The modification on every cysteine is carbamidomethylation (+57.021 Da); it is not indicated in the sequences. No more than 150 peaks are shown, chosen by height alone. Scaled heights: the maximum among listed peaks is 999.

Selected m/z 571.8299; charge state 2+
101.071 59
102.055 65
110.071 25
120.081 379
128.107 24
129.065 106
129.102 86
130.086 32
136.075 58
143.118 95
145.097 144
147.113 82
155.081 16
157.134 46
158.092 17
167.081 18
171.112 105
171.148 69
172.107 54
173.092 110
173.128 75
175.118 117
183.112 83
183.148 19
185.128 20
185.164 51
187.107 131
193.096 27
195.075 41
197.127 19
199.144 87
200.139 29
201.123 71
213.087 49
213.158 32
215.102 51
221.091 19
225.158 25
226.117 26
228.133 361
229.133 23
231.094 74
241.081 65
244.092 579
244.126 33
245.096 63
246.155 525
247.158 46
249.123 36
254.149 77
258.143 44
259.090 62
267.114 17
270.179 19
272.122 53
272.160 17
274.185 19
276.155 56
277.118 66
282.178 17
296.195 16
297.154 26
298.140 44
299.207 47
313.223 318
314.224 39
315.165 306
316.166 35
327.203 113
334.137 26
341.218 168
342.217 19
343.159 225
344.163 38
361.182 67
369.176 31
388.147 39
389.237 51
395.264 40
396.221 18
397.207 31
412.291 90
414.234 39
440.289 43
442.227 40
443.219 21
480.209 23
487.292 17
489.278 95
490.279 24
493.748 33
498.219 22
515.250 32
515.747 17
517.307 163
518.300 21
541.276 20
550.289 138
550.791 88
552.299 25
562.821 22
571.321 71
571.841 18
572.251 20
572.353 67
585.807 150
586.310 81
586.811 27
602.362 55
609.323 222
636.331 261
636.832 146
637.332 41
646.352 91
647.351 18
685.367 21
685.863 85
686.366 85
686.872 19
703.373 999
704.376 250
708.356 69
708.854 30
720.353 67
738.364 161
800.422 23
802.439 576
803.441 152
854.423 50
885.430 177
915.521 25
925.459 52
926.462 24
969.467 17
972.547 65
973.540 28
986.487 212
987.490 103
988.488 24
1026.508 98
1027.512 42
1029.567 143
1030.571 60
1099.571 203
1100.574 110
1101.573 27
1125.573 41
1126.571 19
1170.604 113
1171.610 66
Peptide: LGGLVGEGSVVR
P(correct): 99%
Other contenders: none
Mods: none | Chemical formula: C49H87N15O16 | Calculated monoisotopic mass: 1141.6455 Da | Mass error: -0.2 ppm | Matched intensity: 42% | Backbone bonds with an ion: 9 of 11 | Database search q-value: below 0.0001 | Precursor neutral mass: 1141.645 Da | Order taken from the database: G8-V10
Assignments: 102.06: immonium E, 143.12: a2, 158.09: y1-NH3, 171.11: b2, 175.12: y1, 200.14: a3, 228.13: b3, 244.09: GEG internal, 245.10: GEG internal iso1, 270.18: GLV internal, 274.19: y2, 313.22: a4, 314.22: a4 iso1, 315.17: y6-NH3²⁺, 327.20: GGLV internal, 341.22: b4, 343.16: VGEG internal, 344.16: VGEG internal iso1, 412.29: a5, 440.29: b5, 517.31: y5, 562.82: precursor-H2O²⁺, 646.35: y6, 647.35: y6 iso1, 685.37: y7-H2O, 703.37: y7, 704.38: y7 iso1, 802.44: y8, 803.44: y8 iso1, 915.52: y9, 972.55: y10, 1029.57: y11, 1030.57: y11 iso1
Likely also present: EEFEGYLEK, 2+, precursor 572.26. Ions: 147.11: y1, 259.09: b2, 276.16: y2, 389.24: y3, 552.30: y4, 609.32: y5, 738.36: y6, 885.43: y7

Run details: The proteins had been digested by trypsin. Data were collected with HCD fragmentation on Orbitrap Exploris 480.